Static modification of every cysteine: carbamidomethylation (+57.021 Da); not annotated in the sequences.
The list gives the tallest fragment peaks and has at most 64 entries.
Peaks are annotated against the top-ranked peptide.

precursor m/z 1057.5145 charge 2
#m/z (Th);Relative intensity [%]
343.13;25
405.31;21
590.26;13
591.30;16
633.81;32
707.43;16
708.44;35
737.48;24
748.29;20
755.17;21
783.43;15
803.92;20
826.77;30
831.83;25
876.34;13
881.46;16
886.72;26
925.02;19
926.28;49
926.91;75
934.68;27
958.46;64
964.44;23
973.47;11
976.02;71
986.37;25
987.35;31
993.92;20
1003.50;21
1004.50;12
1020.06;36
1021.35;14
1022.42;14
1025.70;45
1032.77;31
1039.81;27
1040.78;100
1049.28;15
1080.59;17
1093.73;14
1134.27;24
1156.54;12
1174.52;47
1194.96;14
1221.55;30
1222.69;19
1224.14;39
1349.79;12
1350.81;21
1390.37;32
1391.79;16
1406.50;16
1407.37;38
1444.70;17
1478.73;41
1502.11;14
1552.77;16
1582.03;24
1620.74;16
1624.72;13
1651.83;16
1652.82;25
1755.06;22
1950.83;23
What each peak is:
| m/z | ion |
|---|---|
| 707.43 | y6 |
| 964.44 | y8 +QE |
| 1093.73 | y9 +E |
| 1221.55 | y10 +Q |
| 1349.79 | y11 +K |
| 1478.73 | y12 +E |
| 1755.06 | y14 +YI |
| 958.46 | y15++ +C |
| 1021.35 | b8 |
| 1407.37 | b11 +EQE |
| 343.13 | b3-NH3 |
| 748.29 | b6-NH3 |
| 876.34 | b7-NH3 |
| 1003.50 | b8-H2O |
| 1552.77 | b12-H2O |
| 1651.83 | b13-H2O |
| 1652.82 | b13-NH3 |
| 1950.83 | b16-NH3 |
| 1049.28 | precursor-NH3++ |
| 1222.69 | y10 isotope |
Best candidate: QACYIEKQEQEYVQAVK
Estimated confidence: confident
Chemical formula: C92H144N24O31S | Theoretical neutral mass: 2113.0150 Da | Precursor error: -0.3 ppm | Share of listed intensity explained: 28% | Cleavages seen: 8 of 16 | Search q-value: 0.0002 | Species: Rattus norvegicus | Neutral mass: 2113.014 Da | Stretches of unproven order: Q1-A2, Y4-I5, Q10-E11, Y12-K17

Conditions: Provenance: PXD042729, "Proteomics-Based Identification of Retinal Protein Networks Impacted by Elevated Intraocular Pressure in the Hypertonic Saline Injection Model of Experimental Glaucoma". The sample analysed here came from Rattus norvegicus. Recorded for this sample: strain: Brown Norway; material: retina. The digest was prepared with trypsin. Instrument for these spectra: LTQ Orbitrap Velos. Fragment m/z values are accurate only to about 0.5.